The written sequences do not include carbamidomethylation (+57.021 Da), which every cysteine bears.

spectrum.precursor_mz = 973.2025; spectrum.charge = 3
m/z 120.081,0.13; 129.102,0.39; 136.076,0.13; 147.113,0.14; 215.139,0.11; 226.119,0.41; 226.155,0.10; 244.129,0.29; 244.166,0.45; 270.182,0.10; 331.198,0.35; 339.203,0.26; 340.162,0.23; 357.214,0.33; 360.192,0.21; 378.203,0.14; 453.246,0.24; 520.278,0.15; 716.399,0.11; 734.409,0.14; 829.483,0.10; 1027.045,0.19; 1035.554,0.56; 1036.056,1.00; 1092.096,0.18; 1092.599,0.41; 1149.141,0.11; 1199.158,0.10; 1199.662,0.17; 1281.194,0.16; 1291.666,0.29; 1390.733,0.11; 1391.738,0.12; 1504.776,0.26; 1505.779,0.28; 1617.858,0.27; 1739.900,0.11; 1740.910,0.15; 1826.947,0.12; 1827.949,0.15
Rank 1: DKLYTILPQNILNVSENRVEFVSPK picked at isotope +1, probability 0.80 or DKLYTILPQN[Deamidated]ILNVSENRVEFVSPK, probability 0.05
Observed mass: 2916.586 Da (M+1 peak)
Peak identities under the best match:
| m/z | ion |
|---|---|
| 1036.056 | y18^2 isotope |
| 1035.554 | y18^2 |
| 244.166 | y2 |
| 226.119 | b2-H2O |
| 1092.599 | y19^2 isotope |
| 129.102 | y1-H2O |
| 331.198 | y3 |
| 357.214 | b3 |
| 244.129 | b2 |
| 1291.666 | y11 |
| 1505.779 | y13 isotope |
| 1617.858 | y14 |
| 1504.776 | y13 |
| 339.203 | b3-H2O |
| 453.246 | LPQN internal |
| 340.162 | PQN internal |
| 360.192 | LYT-H2O internal |
| 1027.045 | y18-NH3^2 |
| 1092.096 | y19^2 |
| 1199.662 | y21^2 isotope |
| 520.278 | b4 |
| 1827.949 | y16-NH3 |
| 734.409 | b6 |
| 378.203 | LYT internal |
| 147.113 | y1 |
| 120.081 | immonium F |
| 136.076 | immonium Y |
| 1391.738 | y12 isotope |
| 1390.733 | y12 |
| 716.399 | b6-H2O |
| 215.139 | TI internal |
| 226.155 | y2-H2O |
| 1199.158 | y21^2 |
| 829.483 | b7-H2O |

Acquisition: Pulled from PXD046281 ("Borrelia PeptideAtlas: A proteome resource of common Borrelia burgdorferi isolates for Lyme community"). Sample: Borreliella burgdorferi. Sample conditions: run type: fraction series; strain: B31-5A4; extract: total proteome, high pH reversed-phase fractionation; fraction: fraction 13.